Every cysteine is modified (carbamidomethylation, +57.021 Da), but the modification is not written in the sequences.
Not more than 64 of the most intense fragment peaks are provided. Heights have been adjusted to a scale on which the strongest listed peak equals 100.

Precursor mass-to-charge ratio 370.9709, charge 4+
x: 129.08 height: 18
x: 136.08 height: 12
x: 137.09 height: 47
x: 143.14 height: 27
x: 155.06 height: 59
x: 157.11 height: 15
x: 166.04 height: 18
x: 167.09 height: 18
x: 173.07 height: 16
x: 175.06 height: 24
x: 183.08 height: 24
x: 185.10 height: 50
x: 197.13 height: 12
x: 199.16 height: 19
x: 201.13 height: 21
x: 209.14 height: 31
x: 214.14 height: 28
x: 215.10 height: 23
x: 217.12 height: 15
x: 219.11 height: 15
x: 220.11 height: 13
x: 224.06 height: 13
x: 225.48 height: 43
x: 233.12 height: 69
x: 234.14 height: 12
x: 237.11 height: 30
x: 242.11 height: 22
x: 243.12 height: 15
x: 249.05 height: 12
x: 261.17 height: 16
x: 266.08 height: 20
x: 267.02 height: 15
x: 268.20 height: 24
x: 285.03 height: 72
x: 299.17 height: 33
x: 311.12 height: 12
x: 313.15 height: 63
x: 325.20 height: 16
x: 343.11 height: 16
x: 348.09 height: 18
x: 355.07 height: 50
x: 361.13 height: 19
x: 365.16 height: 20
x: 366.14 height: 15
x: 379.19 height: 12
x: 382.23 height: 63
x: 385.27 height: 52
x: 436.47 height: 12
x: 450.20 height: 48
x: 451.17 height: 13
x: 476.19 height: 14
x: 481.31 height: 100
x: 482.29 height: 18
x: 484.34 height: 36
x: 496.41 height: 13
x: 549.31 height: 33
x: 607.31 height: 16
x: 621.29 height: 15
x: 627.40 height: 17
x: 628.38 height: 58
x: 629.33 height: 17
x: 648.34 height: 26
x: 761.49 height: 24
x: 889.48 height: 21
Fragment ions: y3²⁺ (157.11); y1-H2O (167.09); y1 (185.10); a2 (199.16); b2-H2O (209.14); y2 (242.11); y3 (313.15); y4 (450.20); y4 M+1 (451.17); y5 (549.31); y6 (648.34); y7 (761.49); y8 (889.48)
Peptide: LLEVHQLVVHAGR[Label:13C(6)15N(4)]
Estimated probability: 99%
Modifications: a heavy SILAC label on R13 | Elemental formula: C60[13C]6H111N17[15N]4O17 | Theoretical neutral mass: 1479.8550 Da | Precursor mass error: -0.3 ppm | Share of listed intensity explained: 22% | Backbone bonds with an ion: 8 of 12 | From protein: Zinc finger protein 574 (ZNF574, Q6ZN55) | Location: 621-633

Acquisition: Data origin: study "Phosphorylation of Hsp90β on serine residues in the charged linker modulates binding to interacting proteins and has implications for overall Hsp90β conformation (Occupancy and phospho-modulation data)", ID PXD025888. The origin of the sample is Homo sapiens. Note that the instrument was Orbitrap Fusion. Fragment m/z values are accurate only to about 0.5.